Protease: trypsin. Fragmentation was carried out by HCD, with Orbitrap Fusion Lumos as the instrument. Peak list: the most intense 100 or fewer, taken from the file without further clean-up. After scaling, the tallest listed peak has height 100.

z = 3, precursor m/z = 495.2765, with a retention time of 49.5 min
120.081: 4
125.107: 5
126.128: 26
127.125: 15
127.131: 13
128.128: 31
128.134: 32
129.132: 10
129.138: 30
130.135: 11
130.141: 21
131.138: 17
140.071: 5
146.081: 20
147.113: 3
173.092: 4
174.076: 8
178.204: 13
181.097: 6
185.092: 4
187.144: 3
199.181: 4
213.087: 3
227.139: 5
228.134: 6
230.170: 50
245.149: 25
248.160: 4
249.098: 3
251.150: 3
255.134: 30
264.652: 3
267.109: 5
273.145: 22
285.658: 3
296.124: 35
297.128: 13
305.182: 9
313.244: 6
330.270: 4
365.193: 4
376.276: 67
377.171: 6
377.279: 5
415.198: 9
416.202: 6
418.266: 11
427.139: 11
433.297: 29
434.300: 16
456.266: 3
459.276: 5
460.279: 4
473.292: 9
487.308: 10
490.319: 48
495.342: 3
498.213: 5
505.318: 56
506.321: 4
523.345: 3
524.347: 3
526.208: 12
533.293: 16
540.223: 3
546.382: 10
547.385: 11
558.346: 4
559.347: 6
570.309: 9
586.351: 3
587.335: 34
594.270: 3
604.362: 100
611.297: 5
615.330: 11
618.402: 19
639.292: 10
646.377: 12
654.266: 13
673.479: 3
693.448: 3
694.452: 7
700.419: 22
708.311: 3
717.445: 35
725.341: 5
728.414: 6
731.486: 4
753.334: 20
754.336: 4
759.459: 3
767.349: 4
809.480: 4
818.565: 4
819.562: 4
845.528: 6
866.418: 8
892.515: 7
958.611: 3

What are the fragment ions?
* 376.276 = y1 +K(+229.16)
* 505.318 = y2 +E
* 618.402 = y3 +L
* 731.486 = y4 +L
* 845.528 = y5 +N
* 958.611 = y6 +L
* 526.208 = b4
* 639.292 = b5 +L
* 753.334 = b6 +N
* 377.171 = b6 2+
* 866.418 = b7 +L
* 487.308 = y2-H2O
* 498.213 = a4
* 611.297 = a5
* 725.341 = a6
* 365.193 = int HLN
* 427.139 = int C(+57.02)EH
* 540.223 = int C(+57.02)EHL
* 230.170 = tag ion
* 126.128 = tag reporter
* 127.125 = tag reporter
* 127.131 = tag reporter
* 128.128 = tag reporter
* 128.134 = tag reporter
* 129.132 = tag reporter
* 129.138 = tag reporter
* 130.135 = tag reporter
* 130.141 = tag reporter
* 131.138 = tag reporter
* 377.279 = y1 isotope
* 506.321 = y2 isotope
* 754.336 = b6 isotope

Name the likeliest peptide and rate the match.
VC(+57.02)EHLNLLEK(+229.16), very high, 99%

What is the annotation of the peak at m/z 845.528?
The peak at m/z 845.528 is the ion y5, which here means the last 5 residues (NLLEK), charge 1+.

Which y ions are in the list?
y1, y2, y3, y4, y5 and y6.

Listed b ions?
b4, b5, b6 and b7.

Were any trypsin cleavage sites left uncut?
No, none.